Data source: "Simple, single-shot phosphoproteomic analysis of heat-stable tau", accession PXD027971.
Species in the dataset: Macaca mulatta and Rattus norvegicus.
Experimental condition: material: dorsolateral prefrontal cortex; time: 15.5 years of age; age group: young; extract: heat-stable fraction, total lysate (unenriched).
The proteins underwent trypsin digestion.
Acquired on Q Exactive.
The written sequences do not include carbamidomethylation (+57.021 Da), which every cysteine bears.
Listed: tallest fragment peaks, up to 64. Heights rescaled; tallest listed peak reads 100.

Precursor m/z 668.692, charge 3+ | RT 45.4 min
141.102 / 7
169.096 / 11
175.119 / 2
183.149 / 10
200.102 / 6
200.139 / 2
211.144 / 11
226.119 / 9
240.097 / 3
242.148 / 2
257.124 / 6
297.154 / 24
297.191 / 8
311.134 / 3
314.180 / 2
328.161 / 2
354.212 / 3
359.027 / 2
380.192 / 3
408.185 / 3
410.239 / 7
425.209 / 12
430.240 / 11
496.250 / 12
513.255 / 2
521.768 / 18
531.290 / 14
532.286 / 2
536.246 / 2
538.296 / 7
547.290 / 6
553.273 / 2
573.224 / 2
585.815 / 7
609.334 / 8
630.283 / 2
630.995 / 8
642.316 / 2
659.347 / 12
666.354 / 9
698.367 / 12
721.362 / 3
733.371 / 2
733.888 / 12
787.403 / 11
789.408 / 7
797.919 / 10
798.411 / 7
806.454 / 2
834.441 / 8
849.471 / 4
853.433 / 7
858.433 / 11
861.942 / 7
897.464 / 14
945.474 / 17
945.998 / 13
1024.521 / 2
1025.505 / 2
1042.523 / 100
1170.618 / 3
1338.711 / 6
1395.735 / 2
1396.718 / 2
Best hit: IPAQQAGPAKPSAQQTGPTR (secure, 99%)
Modifications: none | Theoretical neutral mass: 2003.0548 Da | From protein: Protein piccolo (PCLO, F7HKA9) | Residues whose order the peaks leave open: P8-A9, G17-T19
What each peak is:
m/z 1042.523: y_10
m/z 297.154: internal-PAQ
m/z 521.768: y_10++
m/z 945.474: y_9
m/z 897.464: y_18++
m/z 531.290: y_5
m/z 945.998: y_19++
m/z 698.367: y_14++
m/z 659.347: y_6
m/z 496.250: internal-PAQQA
m/z 733.888: y_15++
m/z 211.144: b_2
m/z 858.433: y_8
m/z 787.403: y_7
m/z 169.096: internal-PA
m/z 430.240: y_4
m/z 797.919: y_16++
m/z 183.149: a_2
m/z 226.119: internal-AGP
m/z 666.354: b_7
m/z 630.995: y_19+++
m/z 834.441: b_9
m/z 297.191: internal-PAK
m/z 609.334: b_6
m/z 789.408: y_16-NH3++
m/z 141.102: internal-PA-CO
m/z 861.942: y_17++
m/z 853.433: y_17-NH3++
m/z 410.239: b_4
m/z 585.815: y_11++
m/z 538.296: b_5
m/z 1338.711: y_13
m/z 200.102: internal-AQ
m/z 257.124: internal-QQ
m/z 354.212: internal-GPAK
m/z 1170.618: y_11
m/z 200.139: internal-AK
m/z 642.316: y_6-NH3
m/z 513.255: y_10-NH3++
m/z 1024.521: y_10-H2O
m/z 553.273: internal-PAQQAG
m/z 1395.735: y_14
m/z 1025.505: y_10-NH3
m/z 328.161: internal-AQQ
m/z 175.119: y_1
m/z 806.454: a_9